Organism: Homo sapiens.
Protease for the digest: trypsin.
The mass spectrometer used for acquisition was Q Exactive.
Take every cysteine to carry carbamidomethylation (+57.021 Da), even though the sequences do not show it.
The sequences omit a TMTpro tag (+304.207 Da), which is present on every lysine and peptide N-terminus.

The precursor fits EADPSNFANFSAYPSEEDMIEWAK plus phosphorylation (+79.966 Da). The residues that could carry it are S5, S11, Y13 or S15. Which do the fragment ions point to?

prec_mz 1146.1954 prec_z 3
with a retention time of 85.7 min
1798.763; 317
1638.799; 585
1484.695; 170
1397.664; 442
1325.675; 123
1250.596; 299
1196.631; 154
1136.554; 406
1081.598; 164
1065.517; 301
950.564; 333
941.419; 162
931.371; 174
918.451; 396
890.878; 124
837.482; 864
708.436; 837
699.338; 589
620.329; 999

Position of the modification: Y13. Written out: EADPSNFANFSAY[+79.9663]PSEEDMIEWAK. The site that agrees with y12(2+) at 941.419 and b11 at 1484.695 is Y13 and not S11. It is Y13, and not S15, that fits y11 at 1638.799 and b13 at 1798.763. It is Y13, and not S5, that fits b6 at 918.451, b8 at 1136.554 and b10 at 1397.664.

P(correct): 0.99
Fragment annotation: 708.436 y3; 837.482 y4; 950.564 y5; 1081.598 y6; 1196.631 y7; 1325.675 y8; 1638.799 y11; 941.419 y12(2+); 918.451 b6; 1065.517 b7; 1136.554 b8; 1250.596 b9; 1397.664 b10; 1484.695 b11; 1798.763 b13